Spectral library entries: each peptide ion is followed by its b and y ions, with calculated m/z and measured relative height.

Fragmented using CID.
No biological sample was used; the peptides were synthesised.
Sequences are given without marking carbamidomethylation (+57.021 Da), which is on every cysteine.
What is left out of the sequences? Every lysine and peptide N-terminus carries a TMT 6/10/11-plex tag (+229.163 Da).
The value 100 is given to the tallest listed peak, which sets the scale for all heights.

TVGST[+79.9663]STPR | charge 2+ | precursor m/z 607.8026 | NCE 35
175.119: 13 <y1+> / 230.629: 19 <y4++> /
272.172: 73 <y2+> / 321.136: 5 <y5++> /
331.218: 12 <b1+> / 364.652: 4 <y6++> /
373.219: 15 <y3+> / 393.163: 5 <y7++> /
430.286: 14 <b2+> / 442.697: 7 <y8++> /
460.251: 100 <y4+> / 487.308: 17 <b3+> /
574.340: 54 <b4+> / 641.265: 2 <y5+> /
728.297: 8 <y6+> / 755.354: 12 <b5+> /
785.319: 11 <y7+> / 842.386: 4 <b6+> /
884.387: 8 <y8+> / 943.434: 40 <b7+> /
1040.486: 25 <b8+>

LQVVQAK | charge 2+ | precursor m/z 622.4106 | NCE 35
343.254: 55 <b1+> / 376.276: 51 <y1+> /
387.258: 1 <y5++> / 447.313: 53 <y2+> /
471.313: 94 <b2+> / 570.381: 76 <b3+> /
575.371: 65 <y3+> / 669.450: 56 <b4+> /
674.440: 100 <y4+> / 773.508: 58 <y5+> /
797.508: 43 <b5+> / 868.545: 26 <b6+> /
901.567: 74 <y6+>

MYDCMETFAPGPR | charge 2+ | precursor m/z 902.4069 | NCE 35
329.193: 1 <y3+> / 361.211: 10 <b1+> /
426.246: 9 <y4+> / 497.283: 7 <y5+> /
524.274: 9 <b2+> / 639.301: 62 <b3+> /
640.774: 12 <y11++> / 644.352: 5 <y6+> /
745.399: 23 <y7+> / 799.332: 11 <b4+> /
874.442: 100 <y8+> / 930.372: 6 <b5+> /
1005.482: 6 <y9+> / 1059.415: 18 <b6+> /
1160.462: 7 <b7+> / 1165.513: 62 <y10+> /
1280.540: 14 <y11+> / 1307.531: 9 <b8+> /
1378.568: 25 <b9+> / 1443.603: 16 <y12+> /
1532.642: 1 <b11+> / 1629.695: 3 <b12+>

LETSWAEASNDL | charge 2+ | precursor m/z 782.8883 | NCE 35
343.254: 15 <b1+> / 361.172: 15 <y3+> /
448.204: 27 <y4+> / 472.297: 23 <b2+> /
519.241: 35 <y5+> / 573.345: 19 <b3+> /
648.284: 42 <y6+> / 660.377: 100 <b4+> /
719.321: 58 <y7+> / 846.456: 42 <b5+> /
905.400: 12 <y8+> / 917.493: 85 <b6+> /
992.432: 23 <y9+> / 1046.536: 88 <b7+> /
1093.480: 23 <y10+> / 1117.573: 81 <b8+> /
1204.605: 19 <b9+> / 1222.522: 8 <y11+> /
1318.648: 8 <b10+>

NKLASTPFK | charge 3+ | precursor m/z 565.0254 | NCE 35
310.702: 10 <y3++> / 344.213: 4 <b1+> /
351.239: 16 <b2++> / 361.226: 3 <y4++> /
376.276: 27 <y1+> / 407.781: 40 <b3++> /
443.300: 75 <b4++> / 486.816: 59 <b5++> /
523.344: 62 <y2+> / 537.340: 85 <b6++> /
585.866: 97 <b7++> / 620.397: 100 <y3+> /
659.400: 12 <b8++> / 675.431: 11 <y8++> /
701.471: 3 <b2+> / 721.445: 16 <y4+> /
808.477: 28 <y5+> / 814.555: 2 <b3+> /
879.514: 13 <y6+> / 885.592: 3 <b4+> /
972.624: 23 <b5+> / 992.598: 4 <y7+> /
1073.672: 7 <b6+>

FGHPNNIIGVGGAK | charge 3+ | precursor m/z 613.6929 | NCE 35
376.276: 10 <y1+> / 377.239: 3 <b1+> /
391.711: 5 <b5++> / 415.768: 2 <y7++> /
434.260: 3 <b2+> / 447.313: 7 <y2+> /
448.732: 32 <b6++> / 504.334: 27 <y3+> /
505.274: 57 <b7++> / 561.356: 100 <y4+> /
571.319: 20 <b3+> / 590.327: 29 <b9++> /
634.880: 12 <y11++> / 639.861: 58 <b10++> /
660.424: 12 <y5+> / 668.372: 25 <b4+> /
696.883: 13 <b12++> / 717.446: 53 <y6+> /
732.401: 14 <b13++> / 782.415: 1 <b5+> /
830.530: 27 <y7+> / 943.614: 2 <y8+> /
1009.542: 2 <b7+> / 1057.657: 1 <y9+>

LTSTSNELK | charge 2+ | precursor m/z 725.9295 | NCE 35
343.254: 62 <b1+> / 376.276: 99 <y1+> /
444.302: 35 <b2+> / 460.766: 3 <y6++> /
489.360: 100 <y2+> / 504.282: 12 <y7++> /
531.334: 23 <b3+> / 554.806: 3 <y8++> /
618.402: 32 <y3+> / 632.382: 28 <b4+> /
719.414: 28 <b5+> / 732.445: 7 <y4+> /
819.477: 50 <y5+> / 833.457: 24 <b6+> /
920.525: 36 <y6+> / 962.499: 92 <b7+> /
1007.557: 84 <y7+> / 1075.583: 78 <b8+> /
1108.605: 89 <y8+>

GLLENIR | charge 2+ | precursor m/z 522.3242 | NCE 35
175.119: 24 <y1+> / 287.192: 10 <b1+> /
288.203: 8 <y2+> / 400.276: 29 <b2+> /
402.246: 65 <y3+> / 531.289: 6 <y4+> /
642.402: 92 <b4+> / 644.373: 23 <y5+> /
756.445: 100 <b5+> / 757.457: 41 <y6+> /
869.529: 42 <b6+>